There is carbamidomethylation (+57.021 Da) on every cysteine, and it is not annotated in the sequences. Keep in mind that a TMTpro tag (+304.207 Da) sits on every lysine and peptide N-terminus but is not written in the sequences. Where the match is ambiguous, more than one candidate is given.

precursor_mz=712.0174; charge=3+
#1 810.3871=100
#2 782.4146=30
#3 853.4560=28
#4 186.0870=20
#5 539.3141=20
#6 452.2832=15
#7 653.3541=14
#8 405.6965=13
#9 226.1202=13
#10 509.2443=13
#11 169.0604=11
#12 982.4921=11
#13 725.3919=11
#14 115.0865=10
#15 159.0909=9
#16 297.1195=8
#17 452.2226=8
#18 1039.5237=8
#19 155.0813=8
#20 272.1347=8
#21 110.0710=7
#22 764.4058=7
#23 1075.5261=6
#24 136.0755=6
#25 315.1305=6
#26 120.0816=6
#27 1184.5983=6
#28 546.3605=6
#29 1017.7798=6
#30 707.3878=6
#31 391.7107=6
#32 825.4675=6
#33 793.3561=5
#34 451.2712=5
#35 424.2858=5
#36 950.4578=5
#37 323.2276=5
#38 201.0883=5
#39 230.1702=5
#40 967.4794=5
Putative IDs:
* FSWGAEGQR[Deamidated]PGFGYGGR | strong, 85%
Modifications: citrullination on R9; Formula: C91[13C]7H137N25[15N]2O27; Theoretical neutral mass: 2133.0353 Da; Error: -2.3 ppm; Cleavages seen: 11 of 16; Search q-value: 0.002; Protein: Myelin basic protein (MBP, P02686); Protein's organism: Homo sapiens
Marked peaks: 810.3871 (y8); 782.4146 (b4); 853.4560 (b5); 186.0870 (GQ internal); 539.3141 (b2); 452.2832 (b1); 405.6965 (y8++); 509.2443 (y5); 982.4921 (b6); 725.3919 (b3); 159.0909 (immonium W); 297.1195 (EGQ-H2O internal); 452.2226 (y4); 1039.5237 (b7); 155.0813 (PG internal); 272.1347 (y3-NH3); 764.4058 (b4-H2O); 136.0755 (immonium Y); 315.1305 (EGQ internal); 120.0816 (immonium F); 707.3878 (b3-H2O); 793.3561 (y8-NH3); 424.2858 (a1); 950.4578 (y9-NH3); 201.0883 (AE internal); 967.4794 (y9)

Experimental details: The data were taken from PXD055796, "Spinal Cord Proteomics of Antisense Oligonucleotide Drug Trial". Sample from Homo sapiens. Sample conditions: run type: fraction series; material: spinal cord tissue; extract: high-pH reversed-phase peptide fraction; fraction: 25. The peptides come from proteins digested with trypsin. How were the spectra acquired? On Orbitrap Astral, using HCD.